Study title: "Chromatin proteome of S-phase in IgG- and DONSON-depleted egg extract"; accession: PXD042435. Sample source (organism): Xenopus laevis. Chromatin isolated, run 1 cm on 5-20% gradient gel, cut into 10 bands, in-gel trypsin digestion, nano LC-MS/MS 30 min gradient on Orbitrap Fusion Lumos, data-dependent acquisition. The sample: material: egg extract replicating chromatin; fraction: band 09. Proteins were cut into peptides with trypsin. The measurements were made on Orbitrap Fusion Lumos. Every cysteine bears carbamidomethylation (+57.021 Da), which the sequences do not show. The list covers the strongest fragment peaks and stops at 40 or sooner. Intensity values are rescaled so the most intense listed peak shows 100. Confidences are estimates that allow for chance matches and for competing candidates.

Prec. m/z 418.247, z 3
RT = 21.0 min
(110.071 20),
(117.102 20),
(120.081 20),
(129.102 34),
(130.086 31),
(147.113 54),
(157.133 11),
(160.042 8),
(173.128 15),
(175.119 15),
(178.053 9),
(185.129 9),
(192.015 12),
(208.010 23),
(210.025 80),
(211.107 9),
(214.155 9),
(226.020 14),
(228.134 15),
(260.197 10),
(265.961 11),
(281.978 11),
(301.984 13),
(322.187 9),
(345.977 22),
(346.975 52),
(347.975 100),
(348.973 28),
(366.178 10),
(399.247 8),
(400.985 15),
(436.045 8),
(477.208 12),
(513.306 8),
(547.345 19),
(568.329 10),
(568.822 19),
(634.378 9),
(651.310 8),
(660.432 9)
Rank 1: VQIDHISSLIK (0.99)
PTMs: none; Formula: C56H97N15O17; Monoisotopic mass: 1251.7187 Da; Share of listed intensity explained: 32%; Cleavages seen: 6 of 10; Precursor neutral mass: 1251.719 Da
Fragment annotation:
(110.071 20) = Imm-H,
(117.102 20) = unassigned,
(120.081 20) = unassigned,
(129.102 34) = y1-H2O,
(130.086 31) = y1-NH3,
(147.113 54) = y1,
(157.133 11) = unassigned,
(160.042 8) = unassigned,
(173.128 15) = unassigned,
(175.119 15) = unassigned,
(178.053 9) = unassigned,
(185.129 9) = unassigned,
(192.015 12) = unassigned,
(208.010 23) = unassigned,
(210.025 80) = unassigned,
(211.107 9) = b2-NH3,
(214.155 9) = unassigned,
(226.020 14) = unassigned,
(228.134 15) = b2,
(260.197 10) = y2,
(265.961 11) = unassigned,
(281.978 11) = unassigned,
(301.984 13) = unassigned,
(322.187 9) = unassigned,
(345.977 22) = unassigned,
(346.975 52) = unassigned,
(347.975 100) = unassigned,
(348.973 28) = unassigned,
(366.178 10) = internal IDH,
(399.247 8) = y7++,
(400.985 15) = unassigned,
(436.045 8) = unassigned,
(477.208 12) = unassigned,
(513.306 8) = y9++,
(547.345 19) = y5,
(568.329 10) = y10-H2O++,
(568.822 19) = y10-NH3++,
(634.378 9) = unassigned,
(651.310 8) = unassigned,
(660.432 9) = y6